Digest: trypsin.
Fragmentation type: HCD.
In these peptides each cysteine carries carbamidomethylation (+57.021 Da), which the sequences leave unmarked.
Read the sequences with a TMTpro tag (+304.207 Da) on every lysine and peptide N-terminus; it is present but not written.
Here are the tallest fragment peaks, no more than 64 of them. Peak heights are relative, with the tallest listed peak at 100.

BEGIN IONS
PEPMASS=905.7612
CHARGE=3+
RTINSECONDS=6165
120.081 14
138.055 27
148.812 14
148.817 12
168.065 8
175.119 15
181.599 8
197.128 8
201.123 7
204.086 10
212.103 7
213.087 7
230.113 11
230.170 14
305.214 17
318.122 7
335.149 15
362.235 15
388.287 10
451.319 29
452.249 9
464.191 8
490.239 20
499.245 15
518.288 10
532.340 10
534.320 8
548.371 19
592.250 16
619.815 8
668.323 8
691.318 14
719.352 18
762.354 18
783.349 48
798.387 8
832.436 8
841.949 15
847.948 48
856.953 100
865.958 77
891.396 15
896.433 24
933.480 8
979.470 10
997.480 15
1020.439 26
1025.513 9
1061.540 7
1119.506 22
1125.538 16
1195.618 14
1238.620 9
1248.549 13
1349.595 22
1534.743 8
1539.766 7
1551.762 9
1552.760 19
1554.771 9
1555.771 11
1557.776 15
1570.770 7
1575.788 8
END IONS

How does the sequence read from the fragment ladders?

At charge 3+, a precursor m/z of 905.7612 gives a neutral mass of 2714.262 Da.

We read the y series from the C-terminus, starting from water plus a proton (19.018):
y1 175.119: +156.101 = R
y2 335.149: +160.030 = C(+57.02)
y3 464.191: +129.042 = E
y4 592.250: +128.059 = Q
y5 691.318: +99.068 = V
y6 762.354: +71.036 = A
y7 891.396: +129.042 = E
y8 1020.439: +129.043 = E
y9 1119.506: +99.067 = V
y10 1248.549: +129.043 = E
y11 1349.595: +101.046 = T
Whole peptide (MH+) minus the last y ion: 1365.67 = a gap, left open

Starting from a proton (1.007), the b series reads from the N-terminus:
b1 452.249: +451.242 = M(+15.99) with the terminal +304.21
b3 668.323: +216.074 = a gap that could be D + T, or E + S
b4 783.349: +115.026 = D
b5 896.433: +113.084 = L/I
b6 997.480: +101.047 = T
b7 1125.538: +128.058 = Q
b8 1238.620: +113.082 = L/I

Joining the ladders at b 1238.620 and y 1349.595: 128.06 = Q

These steps get as far as M(+15.99)[gap 216.074]DLTQLQTEVEEAVQECR, leaving the gaps open. L stands for leucine or isoleucine, which have the same mass.

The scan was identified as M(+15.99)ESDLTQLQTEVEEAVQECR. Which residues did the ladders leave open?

Gap 216.074 -> ES (216.075)
The whole peptide comes to 2714.270 Da, against 2714.262 measured.

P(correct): 0.99
Ion assignments: 175.119 -> y1, 305.214 -> cleaved tag, 318.122 -> y2-17, 335.149 -> y2, 452.249 -> b1, 464.191 -> y3, 592.250 -> y4, 668.323 -> b3, 691.318 -> y5, 719.352 -> b4-64, 762.354 -> y6, 783.349 -> b4, 832.436 -> b5-64, 891.396 -> y7, 896.433 -> b5, 933.480 -> b6-64, 979.470 -> b6-18, 997.480 -> b6, 1020.439 -> y8, 1061.540 -> b7-64, 1119.506 -> y9, 1125.538 -> b7, 1238.620 -> b8, 1248.549 -> y10, 1349.595 -> y11